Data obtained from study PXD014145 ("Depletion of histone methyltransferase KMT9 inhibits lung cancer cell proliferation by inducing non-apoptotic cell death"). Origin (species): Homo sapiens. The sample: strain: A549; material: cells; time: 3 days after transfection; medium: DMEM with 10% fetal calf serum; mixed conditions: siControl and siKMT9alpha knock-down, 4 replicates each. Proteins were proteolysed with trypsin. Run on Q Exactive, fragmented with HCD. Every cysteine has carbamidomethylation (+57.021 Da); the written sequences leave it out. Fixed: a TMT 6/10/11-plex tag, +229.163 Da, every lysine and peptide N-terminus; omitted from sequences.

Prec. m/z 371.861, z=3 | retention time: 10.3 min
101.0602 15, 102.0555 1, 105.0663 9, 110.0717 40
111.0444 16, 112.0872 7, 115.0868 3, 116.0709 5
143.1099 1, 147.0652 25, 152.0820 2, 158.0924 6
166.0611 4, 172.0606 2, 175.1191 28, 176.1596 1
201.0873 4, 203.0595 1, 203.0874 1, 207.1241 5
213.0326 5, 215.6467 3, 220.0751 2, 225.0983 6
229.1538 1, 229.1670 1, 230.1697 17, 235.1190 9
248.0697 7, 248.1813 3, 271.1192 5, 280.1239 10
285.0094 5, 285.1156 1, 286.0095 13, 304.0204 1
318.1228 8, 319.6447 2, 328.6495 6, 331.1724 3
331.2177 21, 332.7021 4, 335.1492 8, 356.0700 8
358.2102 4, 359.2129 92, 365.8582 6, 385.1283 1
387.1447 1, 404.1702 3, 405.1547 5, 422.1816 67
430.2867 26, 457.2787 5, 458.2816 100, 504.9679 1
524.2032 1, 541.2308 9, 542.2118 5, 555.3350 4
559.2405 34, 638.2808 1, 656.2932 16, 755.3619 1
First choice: EVPHSCR
Certainty: near certain
Modifications: only the fixed ones | Elemental formula: C43[13C]4H77N14[15N]O14S | Theoretical neutral mass: 1112.5600 Da | Explained intensity: 79% | Backbone bonds with an ion: 6 of 6 | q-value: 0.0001 | Source protein: Organic cation/carnitine transporter 2 (SLC22A5, O76082) | Residues: 76-82
Peak assignments: 102.0555 imm(E), 110.0717 imm(H), 112.0872 imm(R-NH3), 158.0924 y1-NH3, 175.1191 y1, 207.1241 int(PH-CO), 220.0751 int(SC-CO), 225.0983 int(HS), 230.1697 whole tag, 235.1190 int(PH), 248.0697 int(SC), 271.1192 y4-H2O^2+, 280.1239 y4^2+, 318.1228 y2-NH3, 319.6447 y5-H2O^2+, 328.6495 y5^2+, 331.2177 a1, 335.1492 y2, 359.2129 b1, 365.8582 precursor-H2O^3+, 385.1283 int(HSC), 404.1702 y3-H2O, 405.1547 y3-NH3, 422.1816 y3, 430.2867 a2, 458.2816 b2, 541.2308 y4-H2O, 542.2118 y4-NH3, 555.3350 b3, 559.2405 y4, 638.2808 y5-H2O, 656.2932 y5, 755.3619 y6